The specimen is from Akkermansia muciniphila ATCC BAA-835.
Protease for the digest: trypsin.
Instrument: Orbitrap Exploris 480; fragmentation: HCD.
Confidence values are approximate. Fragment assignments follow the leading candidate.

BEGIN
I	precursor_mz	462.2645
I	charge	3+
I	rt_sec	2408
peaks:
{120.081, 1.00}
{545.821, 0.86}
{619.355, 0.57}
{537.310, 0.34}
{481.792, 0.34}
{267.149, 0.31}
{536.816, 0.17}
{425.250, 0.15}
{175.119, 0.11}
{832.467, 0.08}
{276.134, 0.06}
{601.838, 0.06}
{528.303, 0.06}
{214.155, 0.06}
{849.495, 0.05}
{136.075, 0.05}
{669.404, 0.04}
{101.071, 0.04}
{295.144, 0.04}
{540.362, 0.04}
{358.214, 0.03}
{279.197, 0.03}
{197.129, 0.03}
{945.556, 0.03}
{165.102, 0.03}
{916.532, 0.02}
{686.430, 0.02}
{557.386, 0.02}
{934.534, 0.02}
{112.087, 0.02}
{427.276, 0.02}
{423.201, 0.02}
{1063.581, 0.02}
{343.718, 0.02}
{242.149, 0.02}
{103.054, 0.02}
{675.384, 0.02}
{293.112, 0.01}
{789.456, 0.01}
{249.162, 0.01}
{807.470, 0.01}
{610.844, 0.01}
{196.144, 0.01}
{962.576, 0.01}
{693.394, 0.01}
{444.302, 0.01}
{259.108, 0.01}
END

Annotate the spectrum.
imm. Q	101.07
imm. R-NH3	112.09
imm. F	120.08
imm. Y	136.08
y1	175.12
internal QI-CO	214.16
internal QI	242.15
a2	267.15
internal FQ	276.13
y4(2+)	279.20
internal YE	293.11
b2	295.14
y5(2+)	343.72
b3	423.20
y6(2+)	425.25
y3-NH3	427.28
y3	444.30
y7(2+)	481.79
y8-H2O(2+)	536.82
y8-NH3(2+)	537.31
y4-NH3	540.36
y8(2+)	545.82
y4	557.39
y9-NH3(2+)	610.84
y9(2+)	619.36
y5-NH3	669.40
y5	686.43
y6-NH3	832.47
y6	849.50
y7-NH3	945.56
y7	962.58

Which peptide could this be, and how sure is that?
FFQIYELLRR
ID confidence: 99%
Alternative assignments: none